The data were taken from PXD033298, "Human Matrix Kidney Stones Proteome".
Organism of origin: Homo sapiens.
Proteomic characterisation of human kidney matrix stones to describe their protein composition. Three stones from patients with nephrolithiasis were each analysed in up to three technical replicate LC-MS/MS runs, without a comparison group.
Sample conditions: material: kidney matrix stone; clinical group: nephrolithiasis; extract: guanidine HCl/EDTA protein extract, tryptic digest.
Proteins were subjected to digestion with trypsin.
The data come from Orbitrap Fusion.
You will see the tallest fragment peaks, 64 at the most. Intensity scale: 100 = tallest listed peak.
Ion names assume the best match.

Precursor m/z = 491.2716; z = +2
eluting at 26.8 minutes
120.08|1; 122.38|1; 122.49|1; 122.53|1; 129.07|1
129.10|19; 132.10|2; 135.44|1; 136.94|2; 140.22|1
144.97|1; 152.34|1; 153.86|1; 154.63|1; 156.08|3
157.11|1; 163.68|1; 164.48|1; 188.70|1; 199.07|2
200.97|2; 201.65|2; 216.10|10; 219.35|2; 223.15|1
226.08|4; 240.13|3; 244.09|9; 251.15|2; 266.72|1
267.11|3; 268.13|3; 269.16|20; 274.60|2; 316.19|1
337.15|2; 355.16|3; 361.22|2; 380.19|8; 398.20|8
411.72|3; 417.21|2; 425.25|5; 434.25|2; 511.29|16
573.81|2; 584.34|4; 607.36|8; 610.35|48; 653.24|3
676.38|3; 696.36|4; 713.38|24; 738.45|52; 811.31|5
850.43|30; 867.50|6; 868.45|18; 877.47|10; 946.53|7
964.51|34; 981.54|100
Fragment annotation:
132.10,y1 +I
269.16,y2 +H
398.20,y3 +E
511.29,y4 +I
610.35,y5 +V
738.45,y6 +K
867.50,y7 +E
434.25,y7++
244.09,b2 +NE
584.34,b5 +KVI
713.38,b6 +E
850.43,b7 +H
251.15,y2-H2O
380.19,y3-H2O
361.22,y6-NH3++
425.25,y7-H2O++
226.08,b2-H2O
355.16,b3-NH3
696.36,b6-NH3
417.21,b7-NH3++
216.10,a2
981.54,p
267.11,int EH
Hits:
1) NEKVIEHI (99%)
Explained intensity: 70% | Bond coverage: 7 of 7 | Protein: Protein S100-A9 (S100A9, P06702) | Measured neutral mass: 980.529 Da | Peptide ends: one end was not made by the enzyme | Order not fixed by the main ion series: none